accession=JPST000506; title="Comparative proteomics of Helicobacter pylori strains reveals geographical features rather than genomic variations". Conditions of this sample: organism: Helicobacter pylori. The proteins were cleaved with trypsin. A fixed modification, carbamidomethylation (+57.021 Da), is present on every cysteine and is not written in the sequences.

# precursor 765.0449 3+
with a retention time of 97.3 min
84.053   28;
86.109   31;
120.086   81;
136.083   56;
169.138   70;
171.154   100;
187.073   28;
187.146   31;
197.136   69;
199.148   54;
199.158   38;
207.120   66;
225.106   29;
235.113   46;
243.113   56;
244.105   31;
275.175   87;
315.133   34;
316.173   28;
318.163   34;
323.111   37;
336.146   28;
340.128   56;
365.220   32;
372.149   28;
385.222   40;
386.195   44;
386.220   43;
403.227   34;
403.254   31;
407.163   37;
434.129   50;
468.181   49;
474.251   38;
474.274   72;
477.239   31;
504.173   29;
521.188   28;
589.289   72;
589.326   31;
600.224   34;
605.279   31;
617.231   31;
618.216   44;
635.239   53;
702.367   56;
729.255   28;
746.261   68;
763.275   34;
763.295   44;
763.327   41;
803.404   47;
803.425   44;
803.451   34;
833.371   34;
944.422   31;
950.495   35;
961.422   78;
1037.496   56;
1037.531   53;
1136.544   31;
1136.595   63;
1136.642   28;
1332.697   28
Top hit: VVYDQNNQPVVSFTLDAQGAK
Assignment confidence: 0.99
Not ruled out: none
Calculated mass: 2292.1386 Da; Mass error: -11.2 ppm; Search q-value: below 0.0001; Protein: Protein translocase subunit SecD (secD, O26074)
Annotated peaks: {"171.154": "a2+", "199.148": "b2+", "275.175": "y3+", "315.133": "DAQ internal", "372.149": "DAQG internal", "385.222": "y4-H2O+", "386.195": "y4-NH3+", "403.227": "y4+", "474.274": "y5+", "477.239": "b4+", "589.289": "y6+", "605.279": "b5+", "702.367": "y7+", "803.425": "y8+", "833.371": "b7+", "944.422": "b8-NH3+", "950.495": "y9+", "961.422": "b8+", "1037.531": "y10+", "1136.595": "y11+", "1332.697": "y13+"}